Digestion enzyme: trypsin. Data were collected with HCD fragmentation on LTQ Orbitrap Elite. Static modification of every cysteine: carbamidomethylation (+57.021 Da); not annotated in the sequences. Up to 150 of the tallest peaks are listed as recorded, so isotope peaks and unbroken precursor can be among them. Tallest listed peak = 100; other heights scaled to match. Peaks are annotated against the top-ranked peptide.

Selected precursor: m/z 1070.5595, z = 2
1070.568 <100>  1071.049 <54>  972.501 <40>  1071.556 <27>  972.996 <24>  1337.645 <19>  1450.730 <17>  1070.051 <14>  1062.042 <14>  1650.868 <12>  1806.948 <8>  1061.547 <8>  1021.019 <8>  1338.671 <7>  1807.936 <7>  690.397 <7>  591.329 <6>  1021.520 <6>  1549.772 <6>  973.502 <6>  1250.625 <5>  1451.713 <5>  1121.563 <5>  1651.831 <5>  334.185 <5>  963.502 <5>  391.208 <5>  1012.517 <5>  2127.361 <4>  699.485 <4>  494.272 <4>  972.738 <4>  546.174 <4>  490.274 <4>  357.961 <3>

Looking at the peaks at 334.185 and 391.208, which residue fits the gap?
gap=57.023; residue=glycine (G); residue mass=57.021

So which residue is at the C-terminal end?
R = arginine.

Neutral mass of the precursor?
Neutral mass: 2139.104 Da; formula: (m/z − 1.00728) × 2.

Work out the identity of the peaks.
y10 1121.563 | y11 +E 1250.625 | y12 +S 1337.645 | y13 +I 1450.730 | y14 +V 1549.772 | y15 +T 1650.868 | y17 +GV 1806.948 | y18++ +H 972.501 | y19++ +P 1021.019 | b3 +VPH 334.185 | b4 +G 391.208 | b5 +V 490.274 | b6 +T 591.329 | b7 +V 690.397 | y18-H2O++ 963.502 | y19-NH3++ 1012.517 | parent-H2O++ 1061.547 | parent-NH3++ 1062.042 | parent++ 1070.568 | y18++ 13C 972.996 | y18++ 13C2 973.502 | y19++ 13C 1021.520 | y17 13C 1807.936

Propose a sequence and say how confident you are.
VPHGVTVISESGINNYGQIR
ID confidence: 0.99

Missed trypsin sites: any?
It has none.

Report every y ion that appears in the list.
y10, y11, y12, y13, y14, y15, y17, y18 and y19.